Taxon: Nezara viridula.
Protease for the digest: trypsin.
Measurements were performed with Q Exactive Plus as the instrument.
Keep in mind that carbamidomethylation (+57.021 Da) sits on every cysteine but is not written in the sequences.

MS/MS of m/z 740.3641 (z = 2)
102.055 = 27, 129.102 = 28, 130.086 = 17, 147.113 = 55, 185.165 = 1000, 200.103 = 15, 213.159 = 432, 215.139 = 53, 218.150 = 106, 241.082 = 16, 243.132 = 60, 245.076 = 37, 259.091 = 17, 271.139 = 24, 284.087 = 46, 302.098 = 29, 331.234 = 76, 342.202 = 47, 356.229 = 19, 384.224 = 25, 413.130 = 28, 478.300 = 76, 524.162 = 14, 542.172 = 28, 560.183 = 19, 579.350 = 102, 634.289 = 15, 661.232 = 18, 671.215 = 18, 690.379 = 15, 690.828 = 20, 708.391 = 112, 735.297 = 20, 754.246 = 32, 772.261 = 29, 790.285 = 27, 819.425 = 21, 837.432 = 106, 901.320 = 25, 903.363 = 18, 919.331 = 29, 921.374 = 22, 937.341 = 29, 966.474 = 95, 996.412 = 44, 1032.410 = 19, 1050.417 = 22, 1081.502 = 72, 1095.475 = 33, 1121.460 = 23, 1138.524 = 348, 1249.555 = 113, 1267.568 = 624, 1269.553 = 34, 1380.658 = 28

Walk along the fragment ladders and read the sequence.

A neutral mass of 1478.714 Da follows from the precursor at m/z 740.3641 with charge 2+.

y series from the C-terminal end, starting value H2O + H+ (19.018):
y1 147.113: +128.095 = K
y2 218.150: +71.037 = A
y3 331.234: +113.084 = L/I
y4 478.300: +147.066 = F
y5 579.350: +101.050 = T
y6 708.391: +129.041 = E
y7 837.432: +129.041 = E
y8 966.474: +129.042 = E
y9 1081.502: +115.028 = D
y10 1138.524: +57.022 = G
y11 1267.568: +129.044 = E
y12 1380.658: +113.090 = L/I
MH+ minus the last y ion: 99.06 = V

Reading from the N-terminal end, the b series starts at a proton (1.007):
b2 213.159: +212.152 = a gap that fits L/I + V (order open)
b3 342.202: +129.043 = E

The match is the peptide VIEGDEEETFLAK. Its calculated mass is 1478.714 Da. Caveat: nothing in these steps tells L from I.

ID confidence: 99%
Identified fragments:
| m/z | ion |
|---|---|
| 102.055 | immonium E |
| 129.102 | y1-H2O |
| 130.086 | y1-NH3 |
| 147.113 | y1 |
| 185.165 | a2 |
| 213.159 | b2 |
| 215.139 | internal IE-CO |
| 218.150 | y2 |
| 241.082 | internal EE-H2O |
| 243.132 | internal IE |
| 245.076 | internal DE |
| 259.091 | internal EE |
| 284.087 | internal EGD-H2O |
| 302.098 | internal EGD |
| 331.234 | y3 |
| 342.202 | b3 |
| 478.300 | y4 |
| 579.350 | y5 |
| 634.289 | y11²⁺ |
| 690.379 | y6-H2O |
| 690.828 | y12²⁺ |
| 708.391 | y6 |
| 819.425 | y7-H2O |
| 837.432 | y7 |
| 966.474 | y8 |
| 1081.502 | y9 |
| 1138.524 | y10 |
| 1249.555 | y11-H2O |
| 1267.568 | y11 |
| 1380.658 | y12 |